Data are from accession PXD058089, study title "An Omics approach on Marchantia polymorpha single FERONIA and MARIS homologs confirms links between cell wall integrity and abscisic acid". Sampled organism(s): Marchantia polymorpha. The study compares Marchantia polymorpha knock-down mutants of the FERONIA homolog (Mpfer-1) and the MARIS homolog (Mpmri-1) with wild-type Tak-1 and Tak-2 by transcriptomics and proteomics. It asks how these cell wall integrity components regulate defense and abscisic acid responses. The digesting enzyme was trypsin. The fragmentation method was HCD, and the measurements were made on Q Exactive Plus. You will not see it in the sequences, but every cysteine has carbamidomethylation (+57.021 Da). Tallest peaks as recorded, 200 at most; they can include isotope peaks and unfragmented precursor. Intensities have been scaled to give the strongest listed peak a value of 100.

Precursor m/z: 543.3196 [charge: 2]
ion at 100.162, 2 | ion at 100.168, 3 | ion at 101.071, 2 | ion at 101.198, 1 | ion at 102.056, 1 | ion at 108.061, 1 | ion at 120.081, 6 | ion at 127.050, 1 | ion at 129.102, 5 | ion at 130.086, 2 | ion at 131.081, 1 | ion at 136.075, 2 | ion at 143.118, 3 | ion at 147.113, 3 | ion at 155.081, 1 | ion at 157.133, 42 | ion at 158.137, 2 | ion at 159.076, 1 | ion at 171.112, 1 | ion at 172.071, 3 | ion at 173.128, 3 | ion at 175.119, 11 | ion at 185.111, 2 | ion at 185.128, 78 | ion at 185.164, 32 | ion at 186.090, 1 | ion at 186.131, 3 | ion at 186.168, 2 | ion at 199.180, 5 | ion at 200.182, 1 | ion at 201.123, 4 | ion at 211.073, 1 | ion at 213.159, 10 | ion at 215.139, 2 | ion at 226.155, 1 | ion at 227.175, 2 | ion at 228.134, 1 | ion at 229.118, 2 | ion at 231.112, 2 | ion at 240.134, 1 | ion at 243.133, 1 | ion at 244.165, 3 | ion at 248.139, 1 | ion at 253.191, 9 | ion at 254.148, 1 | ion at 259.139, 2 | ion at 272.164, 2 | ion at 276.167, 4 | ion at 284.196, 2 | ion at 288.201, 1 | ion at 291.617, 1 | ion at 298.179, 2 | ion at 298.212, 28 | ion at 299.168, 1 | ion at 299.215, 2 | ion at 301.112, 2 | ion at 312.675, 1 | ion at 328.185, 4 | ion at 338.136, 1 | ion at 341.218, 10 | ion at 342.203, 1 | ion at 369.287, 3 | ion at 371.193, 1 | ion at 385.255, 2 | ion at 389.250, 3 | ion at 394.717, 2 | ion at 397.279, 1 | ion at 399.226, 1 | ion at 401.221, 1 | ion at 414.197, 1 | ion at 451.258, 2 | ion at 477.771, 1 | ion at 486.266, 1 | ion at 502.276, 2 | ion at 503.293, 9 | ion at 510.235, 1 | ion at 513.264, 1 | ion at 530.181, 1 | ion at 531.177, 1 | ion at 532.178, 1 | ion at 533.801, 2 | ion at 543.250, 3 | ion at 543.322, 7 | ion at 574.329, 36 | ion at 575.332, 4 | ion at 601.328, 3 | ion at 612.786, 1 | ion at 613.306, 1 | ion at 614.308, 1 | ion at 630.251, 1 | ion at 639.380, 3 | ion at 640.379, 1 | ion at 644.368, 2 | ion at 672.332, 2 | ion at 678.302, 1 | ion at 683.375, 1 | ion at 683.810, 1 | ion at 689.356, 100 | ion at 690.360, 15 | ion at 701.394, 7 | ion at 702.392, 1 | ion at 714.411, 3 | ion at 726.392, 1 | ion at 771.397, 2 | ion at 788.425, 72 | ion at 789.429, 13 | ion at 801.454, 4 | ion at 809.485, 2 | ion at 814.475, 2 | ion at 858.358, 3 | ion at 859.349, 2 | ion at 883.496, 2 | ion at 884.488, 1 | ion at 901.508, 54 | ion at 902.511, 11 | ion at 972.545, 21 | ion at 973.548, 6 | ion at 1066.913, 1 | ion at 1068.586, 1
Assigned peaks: [(175.12, "y1 +R"), (276.17, "y2 +T"), (389.25, "y3 +L"), (503.29, "y4 +N"), (574.33, "y5 +A"), (689.36, "y6 +D"), (788.43, "y7 +V"), (394.72, "y7²⁺"), (901.51, "y8 +L"), (451.26, "y8²⁺"), (972.55, "y9 +A"), (185.13, "b2 +LA"), (298.21, "b3 +L"), (397.28, "b4 +V"), (259.14, "y2-NH3"), (486.27, "y4-NH3"), (672.33, "y6-NH3"), (771.40, "y7-NH3"), (883.50, "y8-H2O"), (884.49, "y8-NH3"), (477.77, "y9-H2O²⁺"), (157.13, "a2"), (369.29, "a4"), (543.32, "parent²⁺"), (185.16, "int(LV-CO)"), (213.16, "int(LV)"), (215.14, "int(LT)"), (228.13, "int(NL)"), (284.20, "int(ALV)"), (301.11, "int(DAN)"), (328.19, "int(LVD)"), (399.23, "int(ALVD)"), (414.20, "int(DANL)"), (158.14, "a2 13C"), (186.13, "b2 13C"), (186.17, "int(LV-CO) 13C"), (299.22, "b3 13C"), (575.33, "y5 13C"), (690.36, "y6 13C"), (789.43, "y7 13C"), (902.51, "y8 13C"), (973.55, "y9 13C")]
Putative IDs: {"LALVDANLTR": "firm"}
PTMs: none
Theoretical neutral mass: 1084.6241 Da
Precursor mass error: +0.5 ppm
Share of listed intensity explained: 79%
Backbone bonds with an ion: 9 of 9
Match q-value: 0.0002
From protein: Aminotransferase class I/classII large domain-containing protein (AXG93_496s1190, A0A176VR21)
Protein's organism: Marchantia polymorpha
Neutral mass: 1084.625 Da
Residues the ladder does not order: none